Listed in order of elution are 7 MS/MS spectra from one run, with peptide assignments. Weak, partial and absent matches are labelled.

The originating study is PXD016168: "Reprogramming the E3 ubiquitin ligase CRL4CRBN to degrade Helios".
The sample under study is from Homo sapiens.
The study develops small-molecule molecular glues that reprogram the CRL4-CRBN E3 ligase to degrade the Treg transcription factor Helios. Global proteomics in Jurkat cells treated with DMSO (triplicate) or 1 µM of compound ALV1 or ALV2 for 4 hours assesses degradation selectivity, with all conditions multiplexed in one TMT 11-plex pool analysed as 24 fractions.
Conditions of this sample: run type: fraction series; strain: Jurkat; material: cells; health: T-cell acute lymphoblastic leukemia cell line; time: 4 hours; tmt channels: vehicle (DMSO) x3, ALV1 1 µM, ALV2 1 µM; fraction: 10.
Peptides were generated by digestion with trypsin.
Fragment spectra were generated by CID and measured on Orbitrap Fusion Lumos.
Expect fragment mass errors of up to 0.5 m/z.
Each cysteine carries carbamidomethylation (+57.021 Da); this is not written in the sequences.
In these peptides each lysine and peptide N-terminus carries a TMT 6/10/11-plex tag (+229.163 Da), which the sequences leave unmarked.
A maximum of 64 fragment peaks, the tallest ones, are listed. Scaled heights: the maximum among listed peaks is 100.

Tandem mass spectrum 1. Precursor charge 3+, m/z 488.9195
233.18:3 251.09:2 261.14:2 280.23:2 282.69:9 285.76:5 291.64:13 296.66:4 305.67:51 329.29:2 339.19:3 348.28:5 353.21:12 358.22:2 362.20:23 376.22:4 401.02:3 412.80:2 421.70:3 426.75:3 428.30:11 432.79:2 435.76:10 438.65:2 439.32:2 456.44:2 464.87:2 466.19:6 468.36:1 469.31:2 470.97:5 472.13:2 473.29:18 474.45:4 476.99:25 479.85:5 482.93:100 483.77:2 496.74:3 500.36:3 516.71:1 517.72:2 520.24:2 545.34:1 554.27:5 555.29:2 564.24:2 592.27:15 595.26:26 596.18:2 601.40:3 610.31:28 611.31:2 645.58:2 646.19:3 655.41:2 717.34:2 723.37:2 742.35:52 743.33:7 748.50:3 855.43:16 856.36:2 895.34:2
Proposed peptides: {"QN[Deamidated]HLFEQYR": "highly likely, 95%"}
Precursor mass error: +0.4 ppm | From protein: Cysteine--tRNA ligase, cytoplasmic (CARS1, P49589)
Fragment ions: b3^2 305.67; b4-18^2 353.21; b4^2 362.20; y6^2 428.30; b5^2 435.76; y3 466.19; b2 473.29; b2 13C 474.45; precursor-18^3 482.93; y7^2 496.74; b6^2 500.36; y8^2 554.27; b7^2 564.24; b3-18 592.27; y4 595.26; y4 13C 596.18; b3 610.31; b3 13C 611.31; b4 723.37; y5 742.35; y5 13C 743.33; y6 855.43; y6 13C 856.36

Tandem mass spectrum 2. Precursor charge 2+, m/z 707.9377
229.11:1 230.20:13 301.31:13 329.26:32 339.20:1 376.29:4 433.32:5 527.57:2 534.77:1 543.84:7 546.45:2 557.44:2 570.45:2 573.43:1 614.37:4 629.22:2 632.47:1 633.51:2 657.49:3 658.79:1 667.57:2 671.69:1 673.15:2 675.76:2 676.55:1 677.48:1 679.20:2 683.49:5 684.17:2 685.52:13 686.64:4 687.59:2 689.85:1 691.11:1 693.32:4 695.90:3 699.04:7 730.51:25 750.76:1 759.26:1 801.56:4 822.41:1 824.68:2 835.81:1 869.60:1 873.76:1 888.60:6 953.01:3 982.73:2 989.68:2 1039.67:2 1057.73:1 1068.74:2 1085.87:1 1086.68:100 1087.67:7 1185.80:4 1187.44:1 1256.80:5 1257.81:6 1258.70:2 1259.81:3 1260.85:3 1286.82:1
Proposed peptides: {"VPTSAPSLGK": "almost certain, 99%"}
Precursor mass error: +0.8 ppm | From protein: Nck-associated protein 5-like (NCKAP5L, Q9HCH0)
Fragment ions: a1 301.31; b1 329.26; y1 376.29; y2 433.32; y9^2 543.84; y3 546.45; b4 614.37; a5 657.49; b5-18 667.57; b5 685.52; b5 13C 686.64; precursor-18^2 699.04; y5 730.51; y6 801.56; y7 888.60; b8 982.73; y8 989.68; b9 1039.67; y9-18 1068.74; y9 1086.68; y9 13C 1087.67

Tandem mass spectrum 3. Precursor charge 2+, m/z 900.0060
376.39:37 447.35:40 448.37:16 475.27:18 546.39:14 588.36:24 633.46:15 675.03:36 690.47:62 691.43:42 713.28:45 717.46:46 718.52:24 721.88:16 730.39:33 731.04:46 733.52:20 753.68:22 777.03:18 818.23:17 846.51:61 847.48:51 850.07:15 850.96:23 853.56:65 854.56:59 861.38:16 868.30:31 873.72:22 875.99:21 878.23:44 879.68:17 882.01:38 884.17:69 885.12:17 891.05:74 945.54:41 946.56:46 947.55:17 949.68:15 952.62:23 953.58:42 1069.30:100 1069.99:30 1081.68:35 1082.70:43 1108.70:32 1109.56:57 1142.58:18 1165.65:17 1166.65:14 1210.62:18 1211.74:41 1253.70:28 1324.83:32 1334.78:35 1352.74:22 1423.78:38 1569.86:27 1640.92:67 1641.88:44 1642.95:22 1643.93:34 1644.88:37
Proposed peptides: {"GSTLEEVYGSVAK picked at isotope +1": "almost certain, 99%"}
From protein: DNA polymerase epsilon catalytic subunit A (POLE, Q07864)
Fragment ions: y1 376.39; y2 or a3 447.35; b3 475.27; y3 546.39; b4 588.36; y4 633.46; y5 690.47; y11^2 713.28; b5 717.46; b5 13C 718.52; b6 846.51; y6 853.56; b7 945.54; y7 952.62; y8 1081.68; b8 1108.70; b9 1165.65; b9 13C 1166.65; y9 1210.62

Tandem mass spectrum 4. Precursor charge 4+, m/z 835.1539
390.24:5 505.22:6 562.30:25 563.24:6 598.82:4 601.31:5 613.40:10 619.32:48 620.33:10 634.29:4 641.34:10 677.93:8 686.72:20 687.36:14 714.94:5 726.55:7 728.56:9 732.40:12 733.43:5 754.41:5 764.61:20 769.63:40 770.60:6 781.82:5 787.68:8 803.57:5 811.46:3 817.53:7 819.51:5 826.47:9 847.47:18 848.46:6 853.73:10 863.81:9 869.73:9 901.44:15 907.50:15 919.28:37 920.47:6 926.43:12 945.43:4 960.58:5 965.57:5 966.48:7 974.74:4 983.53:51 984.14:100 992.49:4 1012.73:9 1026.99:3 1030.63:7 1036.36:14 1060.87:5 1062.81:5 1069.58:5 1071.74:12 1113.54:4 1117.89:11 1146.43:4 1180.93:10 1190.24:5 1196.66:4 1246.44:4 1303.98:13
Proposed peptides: {"LQAALD[Dehydrated]DEEAGGRPAMEPGNGSLDLGGDSAGR": "less likely, 35%", "LQAALDD[Dehydrated]EEAGGRPAMEPGNGSLDLGGDSAGR": "less likely, 35%", "LQAALDDE[Dehydrated]EAGGRPAMEPGNGSLDLGGDSAGR": "less likely, 10%", "LQAALDDEE[Dehydrated]AGGRPAMEPGNGSLDLGGDSAGR": "less likely, 10%"}
Same sequence; the site is what is uncertain.
From protein: Heterogeneous nuclear ribonucleoprotein U (HNRNPU, Q00839)
Fragment ions (best match): y4 390.24; y5 505.22; y6 562.30; y6 13C 563.24; y7-18 601.31; b4 613.40; y7 619.32; y7 13C 620.33; b5 726.55; y8 732.40; y8 13C 733.43; b13^2 769.63; y9 847.47; y9 13C 848.46; b15^2 853.73; b16^2 919.28; y10 960.58; b17^2 983.53; y22^2 1036.36; y23^2 1071.74; b20^2 1117.89; b9 1196.66; b24^2 1303.98

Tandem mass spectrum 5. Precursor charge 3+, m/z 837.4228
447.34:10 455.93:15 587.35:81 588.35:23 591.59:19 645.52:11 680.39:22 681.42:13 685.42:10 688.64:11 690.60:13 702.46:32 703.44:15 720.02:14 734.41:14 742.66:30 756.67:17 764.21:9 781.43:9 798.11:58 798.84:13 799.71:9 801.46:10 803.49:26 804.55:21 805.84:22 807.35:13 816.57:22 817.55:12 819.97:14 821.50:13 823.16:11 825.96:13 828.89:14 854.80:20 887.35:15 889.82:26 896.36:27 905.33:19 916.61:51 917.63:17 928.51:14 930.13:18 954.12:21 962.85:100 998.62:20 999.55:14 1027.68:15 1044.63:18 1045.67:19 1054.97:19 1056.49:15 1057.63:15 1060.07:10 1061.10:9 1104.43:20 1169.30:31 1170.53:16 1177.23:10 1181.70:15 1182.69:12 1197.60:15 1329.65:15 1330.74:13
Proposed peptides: {"YATDTFAGLCHQLTN[Deamidated]ALVER": "almost certain, 98%"}
Precursor mass error: -0.3 ppm | From protein: COP9 signalosome complex subunit 3 (COPS3, Q9UNS2)
Fragment ions: y5 587.35; y5 13C 588.35; y10^2 591.59; b4 680.39; y6-17 685.42; y6 702.46; y6 13C 703.44; y13^2 756.67; b5 781.43; b12^2 798.11; y7 803.49; y8 916.61; y8 13C 917.63; b6 928.51; b15^2 962.85; y9 1044.63; b8 1056.49; y10 1181.70; y10 13C 1182.69; b10 1329.65; b10 13C 1330.74

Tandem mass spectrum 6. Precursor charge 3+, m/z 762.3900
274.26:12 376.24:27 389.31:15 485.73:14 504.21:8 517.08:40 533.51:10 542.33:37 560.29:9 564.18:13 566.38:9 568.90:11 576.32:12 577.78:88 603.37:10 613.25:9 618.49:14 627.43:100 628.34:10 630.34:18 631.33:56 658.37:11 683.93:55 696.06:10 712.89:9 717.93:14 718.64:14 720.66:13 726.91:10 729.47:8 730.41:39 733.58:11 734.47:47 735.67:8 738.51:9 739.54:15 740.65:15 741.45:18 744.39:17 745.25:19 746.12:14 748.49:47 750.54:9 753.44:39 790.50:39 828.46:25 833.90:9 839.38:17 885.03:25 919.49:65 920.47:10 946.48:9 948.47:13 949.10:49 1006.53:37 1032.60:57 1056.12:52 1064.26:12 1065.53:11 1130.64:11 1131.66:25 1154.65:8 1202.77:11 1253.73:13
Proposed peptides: {"HTWSN[Deamidated]NLAVLECLQDVR": "more likely than not, 70%", "HTWSNN[Deamidated]LAVLECLQDVR": "less likely, 25%"}
Same sequence; the site is what is uncertain.
From protein: Golgi apparatus protein 1 (GLG1, Q92896)
Fragment ions (best match): y2 274.26; y3 389.31; b6^2 485.73; y8^2 517.08; b7^2 542.33; y9^2 566.38; b8-18^2 568.90; b8^2 577.78; b9-18^2 618.49; b9^2 627.43; y5 630.34; y11^2 658.37; b10^2 683.93; b11-18^2 739.54; b4 741.45; b11^2 748.49; y6 790.50; b12^2 or a5 828.46; b13^2 885.03; y7 919.49; y7 13C 920.47; b14^2 949.10; b15^2 1006.53; y8 1032.60; b16^2 1056.12; b7-18 1065.53; y9 1131.66; b8 1154.65; y10 1202.77; b9 1253.73

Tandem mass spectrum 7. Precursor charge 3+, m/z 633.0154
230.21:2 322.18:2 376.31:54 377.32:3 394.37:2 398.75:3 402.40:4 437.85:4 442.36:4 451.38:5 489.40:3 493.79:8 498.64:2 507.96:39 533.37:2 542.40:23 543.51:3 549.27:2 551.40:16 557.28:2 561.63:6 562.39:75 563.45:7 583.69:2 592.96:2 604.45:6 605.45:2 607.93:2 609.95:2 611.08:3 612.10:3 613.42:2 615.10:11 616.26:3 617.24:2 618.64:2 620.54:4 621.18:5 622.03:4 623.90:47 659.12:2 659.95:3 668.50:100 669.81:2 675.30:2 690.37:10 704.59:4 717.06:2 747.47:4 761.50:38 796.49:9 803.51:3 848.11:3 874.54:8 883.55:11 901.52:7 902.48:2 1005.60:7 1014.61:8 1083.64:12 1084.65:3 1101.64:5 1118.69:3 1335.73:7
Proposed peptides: {"SIEMPNISYAWK": "almost certain, 99%"}
Precursor mass error: +1.2 ppm | From protein: Nucleolar RNA helicase 2 (DDX21, Q9NR30)
Fragment ions: y1 376.31; y1 13C 377.32; y4^2 398.75; a2 402.40; b6^2 451.38; b7^2 507.96; b8-18^2 542.40; b8^2 551.40; y2 562.39; y2 13C 563.45; y8^2 604.45; b9-18^2 623.90; b10^2 668.50; y9^2 669.81; b4 690.37; b11^2 761.50; y4 796.49; y5 883.55; b6 901.52; b6 13C 902.48; b7 1014.61; b8-18 1083.64; b8-18 13C 1084.65; b8 1101.64; b10 1335.73